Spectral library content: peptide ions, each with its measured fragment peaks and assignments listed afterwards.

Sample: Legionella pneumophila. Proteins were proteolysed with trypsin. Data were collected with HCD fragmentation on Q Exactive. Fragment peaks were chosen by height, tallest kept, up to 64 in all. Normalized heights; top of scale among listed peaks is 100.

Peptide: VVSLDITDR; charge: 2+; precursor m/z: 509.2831
- 100.171: 3
- 100.713: 3
- 101.072: 14
- 102.055: 3
- 105.066: 4
- 109.702: 3
- 110.072: 25
- 116.071: 4
- 120.081: 6
- 121.069: 3
- 125.649: 3
- 129.103: 22
- 130.086: 6
- 136.076: 12
- 143.118: 39
- 147.113: 13
- 147.865: 3
- 156.037: 3
- 156.130: 3
- 157.134: 4
- 168.800: 3
- 171.113: 6
- 171.149: 89 [a2]
- 173.129: 22
- 175.119: 31 [y1]
- 185.165: 3
- 191.390: 3
- 199.144: 23 [b2]
- 200.140: 4
- 201.123: 6
- 212.408: 97
- 215.139: 4
- 242.150: 6
- 256.260: 3
- 262.140: 4
- 268.166: 5 [b3-H2O]
- 276.402: 3
- 283.834: 3
- 286.176: 6 [b3]
- 293.180: 3
- 302.361: 66
- 302.372: 8
- 368.925: 3
- 391.193: 4 [y3]
- 442.958: 4
- 445.552: 3
- 504.279: 17 [y4]
- 511.381: 3
- 520.927: 3
- 612.020: 3
- 612.620: 3
- 619.305: 28 [y5]
- 619.331: 12
- 634.333: 3
- 718.399: 7
- 732.386: 4 [y6]
- 733.392: 4
- 737.058: 3
- 775.395: 4
- 801.416: 3 [y7-H2O]
- 819.421: 100 [y7]
- 878.036: 3
- 903.775: 3
- 918.490: 7 [y8]
Probability: 99%

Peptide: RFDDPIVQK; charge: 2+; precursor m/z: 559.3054
- 101.071: 12 [imm. Q]
- 110.072: 2
- 117.103: 3
- 129.066: 3
- 129.102: 21 [y1-H2O]
- 130.086: 14 [y1-NH3]
- 147.113: 24 [y1]
- 157.109: 2
- 175.119: 2
- 183.149: 2 [internal-PI-CO]
- 185.165: 11 [internal-IV-CO]
- 211.108: 2
- 211.144: 3 [internal-PI]
- 213.124: 2
- 213.160: 4 [internal-IV]
- 216.098: 2
- 222.124: 1
- 228.098: 2
- 228.134: 11 [internal-VQ]
- 229.155: 1
- 239.150: 7
- 240.134: 8
- 257.161: 21 [y2-H2O]
- 258.145: 35 [y2-NH3]
- 275.171: 19 [y2]
- 289.162: 3
- 302.359: 6
- 302.370: 3
- 310.212: 3 [internal-PIV]
- 313.122: 2
- 316.146: 3 [b5^2]
- 339.203: 4
- 357.213: 1 [y3-NH3]
- 358.690: 3
- 371.120: 1
- 372.688: 2 [b6^2]
- 374.240: 16 [y3]
- 388.230: 5
- 419.203: 12 [b3]
- 438.272: 2 [internal-PIVQ]
- 462.246: 3
- 487.299: 8
- 516.221: 3 [b4-H2O]
- 517.205: 8 [b4-NH3]
- 534.231: 100 [b4]
- 550.791: 3 [precursor-NH3^2]
- 567.349: 3 [y5-NH3]
- 584.377: 27 [y5]
- 600.384: 6
- 631.284: 19 [b5]
- 699.271: 2
- 699.405: 1 [y6]
- 716.373: 13 [a6]
- 727.342: 2 [b6-NH3]
- 728.442: 3
- 743.384: 2
- 744.368: 52 [b6]
- 815.442: 21 [a7]
- 826.410: 2 [b7-NH3]
- 843.435: 38 [b7]
- 904.362: 1
- 943.500: 5 [a8]
- 971.496: 13 [b8]
- 989.507: 2
Probability: 99%

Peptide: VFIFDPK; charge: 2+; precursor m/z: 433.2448
- 101.060: 3
- 101.071: 2
- 101.108: 2 [imm. K]
- 102.055: 1
- 109.065: 3
- 110.072: 2
- 111.081: 2
- 113.060: 2
- 115.076: 5
- 120.081: 50 [imm. F]
- 121.101: 1
- 123.081: 3
- 125.060: 2
- 129.102: 15 [y1-H2O]
- 130.086: 2 [y1-NH3]
- 131.070: 1
- 136.076: 4
- 137.060: 1
- 137.096: 1
- 139.075: 3
- 147.113: 10 [y1]
- 151.076: 1
- 153.055: 1
- 153.091: 3
- 155.070: 1
- 155.107: 1
- 157.086: 2
- 165.091: 1
- 167.107: 1
- 169.086: 5
- 171.102: 1
- 183.102: 1
- 185.081: 1
- 193.122: 1
- 195.102: 2
- 201.123: 1
- 207.113: 5
- 209.129: 1
- 213.112: 1
- 216.134: 4
- 219.149: 52 [a2]
- 226.155: 13 [y2-H2O]
- 231.113: 5
- 233.165: 11 [internal-FI-CO]
- 235.108: 1
- 244.166: 100 [y2]
- 247.144: 29 [b2]
- 249.123: 2
- 249.160: 2
- 259.108: 1
- 260.197: 1
- 261.160: 6 [internal-FI]
- 302.358: 3
- 302.369: 4
- 338.182: 2
- 347.228: 2
- 359.192: 3 [y3]
- 360.228: 2 [b3]
- 362.171: 2
- 376.187: 7 [internal-IFD]
- 506.261: 9 [y4]
- 523.256: 3 [internal-FIFD]
- 619.345: 30 [y5]
- 766.414: 13 [y6]
Probability: 99%

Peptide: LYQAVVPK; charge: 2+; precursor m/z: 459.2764
- 101.071: 17 [imm. Q]
- 120.081: 6
- 129.102: 13 [y1-H2O]
- 130.086: 4 [y1-NH3]
- 136.076: 100 [imm. Y]
- 147.113: 11 [y1]
- 171.113: 4 [internal-AV]
- 175.119: 7
- 181.097: 4
- 185.165: 36
- 187.108: 3
- 187.144: 7
- 197.128: 4 [internal-VP]
- 200.103: 8 [internal-QA]
- 213.125: 7
- 213.135: 6
- 213.141: 9 [y4-NH3^2]
- 213.146: 5
- 213.160: 23
- 225.043: 3
- 226.155: 13 [y2-H2O]
- 244.166: 93 [y2]
- 249.160: 95 [a2]
- 270.181: 3 [internal-AVV]
- 271.176: 3
- 277.155: 15 [b2]
- 281.161: 3
- 282.145: 3
- 292.129: 9 [internal-YQ]
- 299.171: 30 [internal-QAV]
- 302.365: 12
- 312.197: 6
- 343.234: 17 [y3]
- 353.218: 6
- 363.166: 7 [internal-YQA]
- 370.245: 4
- 380.229: 10
- 381.213: 5
- 398.240: 17 [internal-QAVV]
- 403.177: 3
- 405.213: 5 [b3]
- 406.229: 3
- 442.302: 4 [y4]
- 446.273: 4
- 462.234: 11 [internal-YQAV]
- 476.250: 4 [b4]
- 513.340: 26 [y5]
- 517.310: 5
- 524.294: 5
- 525.298: 6
- 533.308: 3
- 561.304: 5
- 604.342: 11
- 605.345: 21
- 623.388: 5
- 624.372: 17 [y6-NH3]
- 641.398: 39 [y6]
- 658.316: 4
- 703.410: 14
- 704.413: 43
- 708.295: 3
- 803.481: 4
- 804.461: 21 [y7]
- 805.346: 2
Probability: 99%

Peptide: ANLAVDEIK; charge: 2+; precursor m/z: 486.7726
- 101.071: 8
- 110.072: 22
- 118.087: 36
- 120.081: 32
- 129.102: 25 [y1-H2O]
- 130.086: 9 [y1-NH3]
- 136.076: 30
- 141.066: 20
- 143.118: 24
- 147.113: 21 [y1]
- 155.081: 6
- 157.134: 28
- 158.092: 9 [a2]
- 165.055: 11
- 169.061: 27 [b2-NH3]
- 171.113: 13
- 173.129: 8
- 175.119: 21
- 182.081: 18
- 185.129: 16
- 186.087: 100 [b2]
- 199.181: 23
- 200.139: 12
- 201.123: 12
- 212.833: 23
- 215.139: 9
- 219.134: 13
- 228.134: 7
- 229.155: 31
- 245.077: 9
- 254.150: 23
- 260.197: 25 [y2]
- 262.119: 8
- 275.208: 6
- 280.165: 8
- 282.145: 7 [b3-NH3]
- 299.171: 19 [b3]
- 302.358: 9
- 302.369: 8
- 319.140: 14
- 325.187: 27
- 344.145: 17 [internal-VDE]
- 371.229: 7 [y3-H2O]
- 373.187: 7
- 379.209: 6
- 389.240: 8 [y3]
- 415.182: 16 [internal-AVDE]
- 504.267: 21 [y4]
- 528.267: 9
- 555.325: 50
- 603.335: 58 [y5]
- 627.383: 8
- 674.372: 65 [y6]
- 675.332: 10
- 679.353: 12
- 711.415: 7
- 731.411: 7
- 746.368: 9
- 752.375: 10
- 753.378: 23
- 787.456: 36 [y7]
- 788.416: 10
- 836.417: 12
- 854.427: 10
Probability: 99%